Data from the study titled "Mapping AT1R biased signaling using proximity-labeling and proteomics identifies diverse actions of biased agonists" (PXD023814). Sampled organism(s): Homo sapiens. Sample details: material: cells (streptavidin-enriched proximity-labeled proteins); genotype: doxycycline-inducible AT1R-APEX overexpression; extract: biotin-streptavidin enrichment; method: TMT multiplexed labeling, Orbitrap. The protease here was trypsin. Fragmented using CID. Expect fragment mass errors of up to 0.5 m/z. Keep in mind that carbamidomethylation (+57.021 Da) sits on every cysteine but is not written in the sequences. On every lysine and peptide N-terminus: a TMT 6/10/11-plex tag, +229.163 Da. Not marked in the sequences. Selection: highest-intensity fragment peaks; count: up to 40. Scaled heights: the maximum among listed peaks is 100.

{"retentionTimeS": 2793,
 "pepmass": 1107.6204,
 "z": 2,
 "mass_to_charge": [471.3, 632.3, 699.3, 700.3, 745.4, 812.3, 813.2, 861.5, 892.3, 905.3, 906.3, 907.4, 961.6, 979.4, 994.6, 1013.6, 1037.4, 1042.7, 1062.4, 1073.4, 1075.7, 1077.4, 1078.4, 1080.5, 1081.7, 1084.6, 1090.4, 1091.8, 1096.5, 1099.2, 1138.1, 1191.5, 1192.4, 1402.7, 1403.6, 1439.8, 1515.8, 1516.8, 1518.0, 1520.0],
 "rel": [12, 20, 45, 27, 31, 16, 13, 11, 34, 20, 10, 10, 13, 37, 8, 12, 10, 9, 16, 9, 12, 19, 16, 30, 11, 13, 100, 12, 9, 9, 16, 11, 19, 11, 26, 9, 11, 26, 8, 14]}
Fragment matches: y5 (861.5), y7 (1077.4), y8 (1192.4), y10 (1402.7), y11 (1515.8), b2 (471.3), b4 (699.3), b5 (812.3), b6-NH3 (892.3), a7 (994.6), y7 isotope (1078.4)
Assignment: QLLDLPLDTDLENEK (90%)
PTMs: only the fixed ones
Elemental formula: C92[13C]8H166N20[15N]2O33
Precursor mass error: +3.0 ppm
Intensity explained: 27%
Cleavages seen: 6 of 14
Protein match: Centromere/kinetochore protein zw10 homolog (ZW10, O43264)
Location: 306-320
Species: Homo sapiens
Neutral mass: 2213.226 Da